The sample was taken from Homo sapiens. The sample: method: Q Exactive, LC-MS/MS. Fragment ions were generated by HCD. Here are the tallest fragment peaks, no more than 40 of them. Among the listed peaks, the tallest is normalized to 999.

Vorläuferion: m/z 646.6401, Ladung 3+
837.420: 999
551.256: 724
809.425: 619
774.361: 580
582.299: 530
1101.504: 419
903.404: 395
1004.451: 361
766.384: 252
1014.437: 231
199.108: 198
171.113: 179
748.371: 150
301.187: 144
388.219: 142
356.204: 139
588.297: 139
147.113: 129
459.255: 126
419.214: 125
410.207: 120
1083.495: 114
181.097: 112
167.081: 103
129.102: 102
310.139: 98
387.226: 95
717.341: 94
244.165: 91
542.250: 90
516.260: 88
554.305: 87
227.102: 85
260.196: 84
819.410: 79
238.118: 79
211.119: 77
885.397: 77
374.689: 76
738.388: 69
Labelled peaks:
- 147.113: y1
- 244.165: y2
- 301.187: y3
- 388.219: y4
- 459.255: y5
- 588.297: y6
- 717.341: y7
- 774.361: y8
- 903.404: y9
- 1004.451: y10
- 1101.504: y11
- 551.256: y11^2+
- 356.204: b3
- 582.299: b5
- 766.384: b7
- 837.420: b8
- 419.214: b8^2+
- 129.102: y1-18
- 885.397: y9-18
- 1083.495: y11-18
- 542.250: y11-18^2+
- 211.119: b2-17
- 748.371: b7-18
- 374.689: b7-18^2+
- 819.410: b8-18
- 410.207: b8-18^2+
- 554.305: a5
- 738.388: a7
- 809.425: a8
- 171.113: int. PT-28
- 181.097: int. PT-18
- 199.108: int. PT
- 227.102: int. PE
Sequences that fit:
1. ARQPEPSAPTEGEEASGPK	good
Formula: C80H128N24O32; Mass error: -7.3 ppm; Protein's organism: Homo sapiens